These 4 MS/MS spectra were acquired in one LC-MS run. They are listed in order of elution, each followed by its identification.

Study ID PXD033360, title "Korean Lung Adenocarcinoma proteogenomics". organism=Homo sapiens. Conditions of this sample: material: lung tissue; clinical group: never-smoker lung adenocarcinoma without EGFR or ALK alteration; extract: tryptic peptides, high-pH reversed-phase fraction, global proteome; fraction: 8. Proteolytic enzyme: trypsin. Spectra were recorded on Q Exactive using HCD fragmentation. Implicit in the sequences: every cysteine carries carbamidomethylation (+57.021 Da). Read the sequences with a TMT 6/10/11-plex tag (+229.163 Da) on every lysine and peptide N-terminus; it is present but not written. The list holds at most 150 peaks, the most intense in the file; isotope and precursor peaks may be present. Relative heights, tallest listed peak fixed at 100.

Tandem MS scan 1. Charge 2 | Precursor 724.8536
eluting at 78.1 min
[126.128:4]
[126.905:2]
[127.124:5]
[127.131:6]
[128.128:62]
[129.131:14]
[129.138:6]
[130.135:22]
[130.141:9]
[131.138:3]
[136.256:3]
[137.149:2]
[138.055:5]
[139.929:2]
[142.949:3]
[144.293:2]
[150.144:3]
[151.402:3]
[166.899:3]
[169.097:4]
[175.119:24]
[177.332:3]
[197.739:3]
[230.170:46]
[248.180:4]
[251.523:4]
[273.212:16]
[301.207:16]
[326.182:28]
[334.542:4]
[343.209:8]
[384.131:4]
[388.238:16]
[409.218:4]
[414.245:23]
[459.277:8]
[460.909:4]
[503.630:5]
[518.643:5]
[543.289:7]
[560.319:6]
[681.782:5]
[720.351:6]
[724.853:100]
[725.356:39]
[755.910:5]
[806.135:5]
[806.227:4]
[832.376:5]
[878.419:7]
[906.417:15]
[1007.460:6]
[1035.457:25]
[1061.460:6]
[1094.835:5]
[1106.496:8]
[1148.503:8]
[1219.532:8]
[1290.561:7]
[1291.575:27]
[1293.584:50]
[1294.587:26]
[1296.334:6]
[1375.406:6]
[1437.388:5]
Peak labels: 126.128 -> tag reporter, 127.124 -> tag reporter, 127.131 -> tag reporter, 128.128 -> tag reporter, 129.131 -> tag reporter, 129.138 -> tag reporter, 130.135 -> tag reporter, 130.141 -> tag reporter, 131.138 -> tag reporter, 169.097 -> int. AP, 175.119 -> y1, 230.170 -> intact tag, 273.212 -> a1, 301.207 -> b1, 326.182 -> y3-NH3, 343.209 -> y3, 388.238 -> b2, 414.245 -> y4, 459.277 -> b3, 543.289 -> y5, 560.319 -> b4, 720.351 -> b5, 724.853 -> p²⁺, 725.356 -> p²⁺+i, 878.419 -> a7, 906.417 -> b7, 1007.460 -> a8, 1035.457 -> b8, 1061.460 -> y10, 1106.496 -> b9, 1148.503 -> y11
Best match: ASATCGEEAPAR
Confidence: high
Mods: only the fixed ones
Precursor mass error: -0.1 ppm
Protein match: Laminin subunit alpha-5 (LAMA5, O15230)

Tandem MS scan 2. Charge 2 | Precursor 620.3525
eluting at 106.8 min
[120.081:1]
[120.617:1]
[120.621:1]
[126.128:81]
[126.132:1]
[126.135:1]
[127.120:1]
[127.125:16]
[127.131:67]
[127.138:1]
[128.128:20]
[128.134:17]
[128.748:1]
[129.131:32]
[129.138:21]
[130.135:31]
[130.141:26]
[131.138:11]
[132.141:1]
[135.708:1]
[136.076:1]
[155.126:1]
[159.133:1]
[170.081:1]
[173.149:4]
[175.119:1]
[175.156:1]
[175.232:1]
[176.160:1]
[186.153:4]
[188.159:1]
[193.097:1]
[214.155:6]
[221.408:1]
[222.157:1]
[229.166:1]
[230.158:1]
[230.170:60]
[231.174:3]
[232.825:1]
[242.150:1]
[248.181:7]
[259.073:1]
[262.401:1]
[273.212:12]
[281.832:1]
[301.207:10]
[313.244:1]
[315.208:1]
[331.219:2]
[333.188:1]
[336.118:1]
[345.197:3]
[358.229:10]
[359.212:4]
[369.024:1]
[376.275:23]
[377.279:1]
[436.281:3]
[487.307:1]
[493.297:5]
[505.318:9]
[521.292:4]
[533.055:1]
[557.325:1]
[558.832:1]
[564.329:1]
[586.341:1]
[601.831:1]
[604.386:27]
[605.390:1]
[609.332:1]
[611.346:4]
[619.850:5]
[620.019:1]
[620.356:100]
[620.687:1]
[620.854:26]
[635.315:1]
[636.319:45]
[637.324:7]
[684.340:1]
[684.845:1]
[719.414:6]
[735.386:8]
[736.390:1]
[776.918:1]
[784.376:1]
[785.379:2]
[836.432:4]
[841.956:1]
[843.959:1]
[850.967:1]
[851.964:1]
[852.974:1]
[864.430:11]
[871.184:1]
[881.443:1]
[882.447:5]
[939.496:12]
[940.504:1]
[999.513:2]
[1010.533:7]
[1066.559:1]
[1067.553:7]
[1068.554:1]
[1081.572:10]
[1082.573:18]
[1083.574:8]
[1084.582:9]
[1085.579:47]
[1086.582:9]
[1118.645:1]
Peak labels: 126.128 -> tag reporter, 126.132 -> tag reporter, 126.135 -> tag reporter, 127.120 -> tag reporter, 127.125 -> tag reporter, 127.131 -> tag reporter, 127.138 -> tag reporter, 128.128 -> tag reporter, 128.134 -> tag reporter, 129.131 -> tag reporter, 129.138 -> tag reporter, 130.135 -> tag reporter, 130.141 -> tag reporter, 131.138 -> tag reporter, 132.141 -> tag reporter+i, 136.076 -> imm(Y), 230.170 -> intact tag, 231.174 -> intact tag+i, 273.212 -> a1, 301.207 -> b1, 336.118 -> int. GYD, 358.229 -> b2, 376.275 -> y1, 377.279 -> y1+i, 487.307 -> y2-H2O, 493.297 -> a3, 505.318 -> y2, 521.292 -> b3, 604.386 -> y3, 605.390 -> y3+i, 611.346 -> p-H2O²⁺, 620.356 -> p²⁺, 620.854 -> p²⁺+i, 636.319 -> b4, 637.324 -> b4+i, 719.414 -> y4, 735.386 -> b5, 736.390 -> b5+i, 836.432 -> a6, 864.430 -> b6, 939.496 -> y6, 940.504 -> y6+i
Best match: AGYDVEK
Confidence: high
Mods: only the fixed ones
Precursor mass error: -0.6 ppm

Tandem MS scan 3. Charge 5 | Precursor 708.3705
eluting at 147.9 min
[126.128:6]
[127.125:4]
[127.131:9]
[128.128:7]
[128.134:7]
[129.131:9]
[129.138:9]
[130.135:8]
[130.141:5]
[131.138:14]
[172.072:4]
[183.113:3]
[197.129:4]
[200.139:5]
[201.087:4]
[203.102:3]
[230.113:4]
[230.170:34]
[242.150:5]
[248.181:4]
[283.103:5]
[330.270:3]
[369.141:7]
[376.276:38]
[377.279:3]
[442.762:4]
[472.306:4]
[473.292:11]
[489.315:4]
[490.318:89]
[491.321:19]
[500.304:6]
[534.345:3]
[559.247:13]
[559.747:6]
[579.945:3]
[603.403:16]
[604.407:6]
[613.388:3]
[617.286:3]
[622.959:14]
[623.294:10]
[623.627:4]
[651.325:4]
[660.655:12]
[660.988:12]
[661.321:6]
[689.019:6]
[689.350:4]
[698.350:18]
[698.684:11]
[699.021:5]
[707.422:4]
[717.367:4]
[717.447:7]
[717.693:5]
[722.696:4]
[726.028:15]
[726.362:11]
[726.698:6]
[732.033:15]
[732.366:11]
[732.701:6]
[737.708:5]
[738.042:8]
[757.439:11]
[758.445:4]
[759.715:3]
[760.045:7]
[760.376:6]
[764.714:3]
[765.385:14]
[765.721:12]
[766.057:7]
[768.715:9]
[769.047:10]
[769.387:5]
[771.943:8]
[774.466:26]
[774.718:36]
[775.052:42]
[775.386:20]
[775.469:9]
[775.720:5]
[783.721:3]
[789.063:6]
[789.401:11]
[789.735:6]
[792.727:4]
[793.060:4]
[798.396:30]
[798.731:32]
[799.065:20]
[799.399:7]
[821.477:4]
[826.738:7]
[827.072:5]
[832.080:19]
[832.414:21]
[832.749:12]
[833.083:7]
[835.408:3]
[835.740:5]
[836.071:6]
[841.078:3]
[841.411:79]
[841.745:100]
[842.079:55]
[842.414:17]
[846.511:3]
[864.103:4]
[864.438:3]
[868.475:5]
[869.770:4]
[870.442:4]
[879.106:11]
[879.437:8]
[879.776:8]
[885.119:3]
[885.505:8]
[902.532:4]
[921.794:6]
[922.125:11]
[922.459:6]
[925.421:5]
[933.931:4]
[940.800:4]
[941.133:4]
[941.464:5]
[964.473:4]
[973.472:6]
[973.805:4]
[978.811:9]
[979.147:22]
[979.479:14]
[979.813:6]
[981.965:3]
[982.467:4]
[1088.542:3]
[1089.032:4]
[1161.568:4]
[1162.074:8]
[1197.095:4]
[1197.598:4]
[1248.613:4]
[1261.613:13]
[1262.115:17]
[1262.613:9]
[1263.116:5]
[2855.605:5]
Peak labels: 126.128 -> tag reporter, 127.125 -> tag reporter, 127.131 -> tag reporter, 128.128 -> tag reporter, 128.134 -> tag reporter, 129.131 -> tag reporter, 129.138 -> tag reporter, 130.135 -> tag reporter, 130.141 -> tag reporter, 131.138 -> tag reporter, 172.072 -> int. GN, 201.087 -> int. AE, 230.113 -> int. TQ, 230.170 -> intact tag, 242.150 -> int. IQ, 376.276 -> y1, 377.279 -> y1+i, 472.306 -> y2-H2O, 473.292 -> y2-NH3, 490.318 -> y2, 491.321 -> y2+i, 579.945 -> b12³⁺, 603.403 -> y3, 604.407 -> y3+i, 622.959 -> b13³⁺, 623.294 -> b13³⁺+i, 623.627 -> b13³⁺+2i, 660.655 -> b14³⁺, 660.988 -> b14³⁺+i, 661.321 -> b14³⁺+2i, 698.350 -> b15³⁺, 698.684 -> b15³⁺+i, 699.021 -> b15³⁺+2i, 717.447 -> y4, 732.033 -> b16³⁺, 732.366 -> b16³⁺+i, 732.701 -> b16³⁺+2i, 757.439 -> y5-NH3, 758.445 -> y5-NH3+i, 774.466 -> y5, 774.718 -> b17³⁺, 775.052 -> b17³⁺+i, 775.386 -> b17³⁺+2i, 775.720 -> b17³⁺+3i, 798.396 -> b18³⁺, 798.731 -> b18³⁺+i, 799.065 -> b18³⁺+2i, 799.399 -> b18³⁺+3i, 841.411 -> b19³⁺, 841.745 -> b19³⁺+i, 842.079 -> b19³⁺+2i, 842.414 -> b19³⁺+3i, 879.106 -> b20³⁺, 879.437 -> b20³⁺+i, 879.776 -> b20³⁺+2i, 885.505 -> y6-NH3, 902.532 -> y6, 921.794 -> b21³⁺, 922.125 -> b21³⁺+i, 922.459 -> b21³⁺+2i, 925.421 -> b13-NH3²⁺, 933.931 -> b13²⁺, 940.800 -> b22³⁺, 941.133 -> b22³⁺+i, 941.464 -> b22³⁺+2i, 978.811 -> b23³⁺, 979.147 -> b23³⁺+i, 979.479 -> b23³⁺+2i, 979.813 -> b23³⁺+3i, 981.965 -> b14-NH3²⁺, 982.467 -> b14-NH3²⁺+i, 1088.542 -> b16-H2O²⁺, 1161.568 -> b17²⁺, 1162.074 -> b17²⁺+i, 1197.095 -> b18²⁺, 1197.598 -> b18²⁺+i, 1261.613 -> b19²⁺, 1262.115 -> b19²⁺+i, 1262.613 -> b19²⁺+2i, 1263.116 -> b19²⁺+3i
Best match: TENSERERDVYEELLTQAEIQGNINK as its M+1 isotope
Confidence: high
Mods: only the fixed ones
Protein match: Ras GTPase-activating-like protein IQGAP1 (IQGAP1, P46940)

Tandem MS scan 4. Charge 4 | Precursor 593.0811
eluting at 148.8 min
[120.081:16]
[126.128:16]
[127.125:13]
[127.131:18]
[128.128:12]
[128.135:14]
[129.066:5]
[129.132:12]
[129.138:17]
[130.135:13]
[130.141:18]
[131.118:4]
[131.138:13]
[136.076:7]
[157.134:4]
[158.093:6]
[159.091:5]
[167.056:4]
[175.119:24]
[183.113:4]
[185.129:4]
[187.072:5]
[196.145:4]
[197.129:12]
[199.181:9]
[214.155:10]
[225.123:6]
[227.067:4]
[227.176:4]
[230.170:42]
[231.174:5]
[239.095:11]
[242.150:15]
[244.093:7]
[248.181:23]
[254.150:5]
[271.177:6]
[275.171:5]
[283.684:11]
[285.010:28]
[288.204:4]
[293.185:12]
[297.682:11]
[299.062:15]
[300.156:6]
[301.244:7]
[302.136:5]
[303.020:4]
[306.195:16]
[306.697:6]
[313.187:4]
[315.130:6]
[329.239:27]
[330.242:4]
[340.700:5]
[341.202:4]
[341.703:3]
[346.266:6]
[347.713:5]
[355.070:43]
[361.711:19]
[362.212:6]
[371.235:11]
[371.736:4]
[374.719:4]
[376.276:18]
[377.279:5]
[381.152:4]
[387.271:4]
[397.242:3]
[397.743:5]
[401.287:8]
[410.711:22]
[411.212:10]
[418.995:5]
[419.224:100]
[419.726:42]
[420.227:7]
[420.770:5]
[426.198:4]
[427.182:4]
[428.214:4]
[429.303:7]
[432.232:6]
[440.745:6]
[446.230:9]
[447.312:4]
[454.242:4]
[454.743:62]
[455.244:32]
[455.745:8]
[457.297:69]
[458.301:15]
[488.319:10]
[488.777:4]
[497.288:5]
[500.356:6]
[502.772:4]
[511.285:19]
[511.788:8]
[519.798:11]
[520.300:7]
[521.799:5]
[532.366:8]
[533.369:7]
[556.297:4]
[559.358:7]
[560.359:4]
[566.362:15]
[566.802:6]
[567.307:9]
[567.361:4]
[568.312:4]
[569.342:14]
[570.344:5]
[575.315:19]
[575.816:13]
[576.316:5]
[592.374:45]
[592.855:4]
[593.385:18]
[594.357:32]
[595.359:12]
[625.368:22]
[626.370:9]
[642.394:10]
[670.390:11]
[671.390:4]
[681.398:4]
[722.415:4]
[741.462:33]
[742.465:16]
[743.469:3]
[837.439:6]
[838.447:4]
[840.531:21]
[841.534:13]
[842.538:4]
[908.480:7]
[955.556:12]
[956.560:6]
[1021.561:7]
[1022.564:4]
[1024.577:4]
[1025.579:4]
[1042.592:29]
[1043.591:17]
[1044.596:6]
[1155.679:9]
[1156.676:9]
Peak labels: 126.128 -> tag reporter, 127.125 -> tag reporter, 127.131 -> tag reporter, 128.128 -> tag reporter, 128.135 -> tag reporter, 129.132 -> tag reporter, 129.138 -> tag reporter, 130.135 -> tag reporter, 130.141 -> tag reporter, 131.138 -> tag reporter, 157.134 -> int. AL-CO, 158.093 -> y1-NH3, 175.119 -> y1, 185.129 -> int. AL, 187.072 -> int. DA, 199.181 -> int. LL-CO, 214.155 -> int. LQ-CO, 227.176 -> int. LL, 230.170 -> intact tag, 231.174 -> intact tag+i, 242.150 -> int. LQ, 244.093 -> int. QD, 271.177 -> y2-NH3, 288.204 -> y2, 297.682 -> b3²⁺, 300.156 -> int. DAL, 301.244 -> a1, 302.136 -> int. SDV, 313.187 -> int. ALQ, 315.130 -> int. QDA, 329.239 -> b1, 330.242 -> b1+i, 361.711 -> b4²⁺, 362.212 -> b4²⁺+i, 381.152 -> int. HQD, 401.287 -> y3, 410.711 -> b5-NH3²⁺, 411.212 -> b5-NH3²⁺+i, 419.224 -> b5²⁺, 419.726 -> b5²⁺+i, 420.227 -> b5²⁺+2i, 428.214 -> int. QDAL, 429.303 -> a2, 446.230 -> b6-NH3²⁺, 454.743 -> b6²⁺, 455.244 -> b6²⁺+i, 455.745 -> b6²⁺+2i, 457.297 -> b2, 458.301 -> b2+i, 488.319 -> y4, 502.772 -> b7-NH3²⁺, 511.285 -> b7²⁺, 511.788 -> b7²⁺+i, 559.358 -> y5, 560.359 -> y5+i, 566.362 -> a3, 566.802 -> b8-NH3²⁺, 567.307 -> b8-NH3²⁺+i, 567.361 -> a3+i, 575.315 -> b8²⁺, 575.816 -> b8²⁺+i, 576.316 -> b8²⁺+2i, 642.394 -> y6-CH4SO, 722.415 -> b4, 741.462 -> y7-CH4SO, 742.465 -> y7-CH4SO+i, 743.469 -> y7-CH4SO+2i, 837.439 -> b5, 838.447 -> b5+i, 840.531 -> y8-CH4SO, 841.534 -> y8-CH4SO+i, 842.538 -> y8-CH4SO+2i, 908.480 -> b6, 955.556 -> y9-CH4SO, 956.560 -> y9-CH4SO+i, 1021.561 -> b7, 1022.564 -> b7+i, 1042.592 -> y10-CH4SO, 1043.591 -> y10-CH4SO+i, 1044.596 -> y10-CH4SO+2i, 1155.679 -> y11-CH4SO, 1156.676 -> y11-CH4SO+i
Best match: VQHQDALQISDVVM(+15.99)ASLLR as its M+1 isotope
Confidence: fairly high
Mods: oxidation on M14
Protein match: Importin subunit beta-1 (KPNB1, Q14974)